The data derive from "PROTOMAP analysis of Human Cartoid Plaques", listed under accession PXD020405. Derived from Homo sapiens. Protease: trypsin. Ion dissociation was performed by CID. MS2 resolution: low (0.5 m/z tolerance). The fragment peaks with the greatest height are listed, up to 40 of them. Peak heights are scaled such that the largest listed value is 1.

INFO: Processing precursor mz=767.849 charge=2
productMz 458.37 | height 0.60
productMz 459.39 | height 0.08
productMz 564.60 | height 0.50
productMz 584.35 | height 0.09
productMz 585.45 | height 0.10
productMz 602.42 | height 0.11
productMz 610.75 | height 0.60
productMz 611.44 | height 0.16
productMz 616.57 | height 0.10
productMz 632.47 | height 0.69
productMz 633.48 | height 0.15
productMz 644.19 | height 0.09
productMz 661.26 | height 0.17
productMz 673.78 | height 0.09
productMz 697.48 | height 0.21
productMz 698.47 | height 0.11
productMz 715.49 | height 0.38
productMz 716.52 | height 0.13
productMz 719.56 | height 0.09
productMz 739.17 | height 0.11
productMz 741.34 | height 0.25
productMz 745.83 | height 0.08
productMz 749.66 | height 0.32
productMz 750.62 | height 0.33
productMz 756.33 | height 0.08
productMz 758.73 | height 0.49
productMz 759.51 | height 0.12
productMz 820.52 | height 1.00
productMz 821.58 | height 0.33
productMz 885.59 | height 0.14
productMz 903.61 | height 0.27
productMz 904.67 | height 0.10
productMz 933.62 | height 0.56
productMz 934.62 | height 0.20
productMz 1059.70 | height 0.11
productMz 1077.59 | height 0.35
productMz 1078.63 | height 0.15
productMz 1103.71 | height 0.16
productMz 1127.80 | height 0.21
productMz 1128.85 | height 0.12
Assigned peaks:
- 458.37: y4
- 632.47: y5
- 820.52: y7
- 933.62: y8
- 1103.71: y10
- 616.57: y11^2
- 602.42: b6
- 715.49: b7
- 903.61: b9
- 1077.59: b10
- 584.35: b6-H2O
- 585.45: b6-NH3
- 697.48: b7-H2O
- 885.59: b9-H2O
- 758.73: parent-H2O^2
- 459.39: y4 13C
- 633.48: y5 13C
- 716.52: b7 13C
- 821.58: y7 13C
- 904.67: b9 13C
- 934.62: y8 13C
- 1078.63: b10 13C
Call: GMDQGLLGMC(pam)PGER (probable, 90%)
Mods: propionamide on C10 | Calculated monoisotopic mass: 1533.6738 Da | Matched intensity: 64% | Backbone bonds with an ion: 6 of 13 | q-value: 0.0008 | Precursor neutral mass: 1533.683 Da | Order not shown by the fragments: G1-D3, G5-L6, G8-M9, P11-R14